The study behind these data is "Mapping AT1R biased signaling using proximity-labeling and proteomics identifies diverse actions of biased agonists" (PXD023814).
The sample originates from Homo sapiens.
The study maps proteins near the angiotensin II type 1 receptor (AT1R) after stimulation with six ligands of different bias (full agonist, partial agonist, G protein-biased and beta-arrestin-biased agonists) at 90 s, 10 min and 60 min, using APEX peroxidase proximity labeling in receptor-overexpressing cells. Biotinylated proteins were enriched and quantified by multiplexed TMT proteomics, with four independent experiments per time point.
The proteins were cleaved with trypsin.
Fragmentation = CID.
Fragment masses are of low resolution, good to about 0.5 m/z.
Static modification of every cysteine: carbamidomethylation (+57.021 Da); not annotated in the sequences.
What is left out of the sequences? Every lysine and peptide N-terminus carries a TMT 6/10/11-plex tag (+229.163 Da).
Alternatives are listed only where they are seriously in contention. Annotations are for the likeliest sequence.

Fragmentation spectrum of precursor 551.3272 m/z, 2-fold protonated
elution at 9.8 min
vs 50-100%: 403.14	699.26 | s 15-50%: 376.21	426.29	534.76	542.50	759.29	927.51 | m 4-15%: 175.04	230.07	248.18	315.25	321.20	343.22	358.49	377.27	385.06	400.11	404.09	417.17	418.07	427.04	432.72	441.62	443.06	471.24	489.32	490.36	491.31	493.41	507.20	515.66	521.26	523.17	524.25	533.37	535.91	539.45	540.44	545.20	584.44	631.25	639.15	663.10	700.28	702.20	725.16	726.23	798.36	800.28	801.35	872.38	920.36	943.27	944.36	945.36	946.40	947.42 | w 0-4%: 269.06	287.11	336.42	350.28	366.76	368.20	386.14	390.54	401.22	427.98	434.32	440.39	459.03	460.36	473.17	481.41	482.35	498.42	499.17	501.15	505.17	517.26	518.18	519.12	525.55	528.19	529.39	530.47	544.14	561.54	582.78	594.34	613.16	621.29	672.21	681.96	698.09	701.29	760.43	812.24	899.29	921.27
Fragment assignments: y1 at 175.04 | y3 at 403.14 | y4 at 518.18 | y5 at 631.25 | y7 at 759.29 | b1 at 343.22 | b2 at 400.11 | b3 at 471.24 | b4 at 584.44 | b5 at 699.26 | b6 at 798.36 | b7 at 927.51 | y2-17 at 287.11 | y4-17 at 501.15 | a1 at 315.25 | prec-18^2 at 542.50 | y3 M+1 at 404.09 | b5 M+1 at 700.28 | y7 M+1 at 760.43
Peptide call: LGAIDVER [0.99]
Formula: C45[13C]4H85N12[15N]O15
Calculated monoisotopic mass: 1100.6393 Da
Precursor mass error: +0.5 ppm
Matched intensity: 44%
Bonds covered: 7 of 7
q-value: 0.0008
Residues whose order the peaks leave open: none